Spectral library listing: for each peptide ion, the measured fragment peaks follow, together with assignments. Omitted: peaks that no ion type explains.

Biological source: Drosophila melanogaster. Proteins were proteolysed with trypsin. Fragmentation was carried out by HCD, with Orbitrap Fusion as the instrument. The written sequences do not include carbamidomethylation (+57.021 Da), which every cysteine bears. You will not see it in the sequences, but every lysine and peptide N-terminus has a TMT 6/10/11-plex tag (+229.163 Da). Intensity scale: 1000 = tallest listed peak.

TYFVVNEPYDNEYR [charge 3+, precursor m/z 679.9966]
112.087		27 = imm. R-NH3,
120.081		224 = imm. F,
136.075		167 = imm. Y,
158.092		72 = y_1-NH3,
175.119		281 = y_1,
214.118		91 = int. VN,
216.097		66 = int. NE-CO,
226.082		96 = int. NE-H2O,
230.077		32 = int. DN,
230.170		167 = intact tag,
233.128		121 = int. PY-CO,
244.092		104 = int. NE,
261.123		38 = int. PY,
279.097		31 = int. YD,
303.223		24 = a_1,
321.156		55 = y_2-NH3,
331.217		133 = b_1,
338.182		199 = y_2,
343.161		25 = int. VNE,
359.119		43 = int. DNE,
376.150		43 = int. PYD,
466.286		72 = a_2,
467.223		25 = y_3,
476.271		37 = b_2-H2O,
478.709		45 = y_7(2+),
490.193		39 = int. PYDN,
494.281		463 = b_2,
564.241		51 = y_4-NH3,
581.267		326 = y_4,
613.355		211 = a_3,
619.235		46 = int. PYDNE,
641.349		1000 = b_3,
696.294		203 = y_5,
712.422		188 = a_4,
740.418		826 = b_4,
811.494		35 = a_5,
839.485		188 = b_5,
859.357		275 = y_6,
938.400		24 = y_7-H2O,
939.383		40 = y_7-NH3,
953.527		79 = b_6,
956.410		618 = y_7,
1082.574		37 = b_7,
1085.452		24 = y_8,
1182.464		28 = y_9-NH3,
1199.495		77 = y_9
Estimated probability: 99%

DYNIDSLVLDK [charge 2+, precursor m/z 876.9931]
136.075		50 = imm. Y,
201.123		81 = int. SL,
229.117		66 = int. ID,
230.170		1000 = intact tag,
298.139		38 = int. IDS-H2O,
316.150		61 = int. IDS,
345.196		686 = b_1,
376.275		989 = y_1,
480.265		185 = a_2,
491.302		297 = y_2,
508.260		268 = b_2,
586.377		65 = y_3-H2O,
594.308		154 = a_3,
604.386		340 = y_3,
622.302		697 = b_3,
703.453		260 = y_4,
707.392		181 = a_4,
735.386		231 = b_4,
816.539		135 = y_5,
833.387		56 = b_5-NH3,
850.413		842 = b_5,
867.987		58 = parent-H2O(2+),
868.477		99 = parent-NH3(2+),
903.569		284 = y_6,
909.452		60 = a_6,
919.433		119 = b_6-H2O,
937.445		544 = b_6,
1018.596		200 = y_7,
1022.533		166 = a_7,
1032.518		153 = b_7-H2O,
1050.528		397 = b_7,
1121.602		53 = a_8,
1131.682		64 = y_8,
1149.597		353 = b_8,
1245.722		66 = y_9,
1262.686		109 = b_9,
1377.704		253 = b_10,
1408.785		61 = y_10
Estimated probability: 99%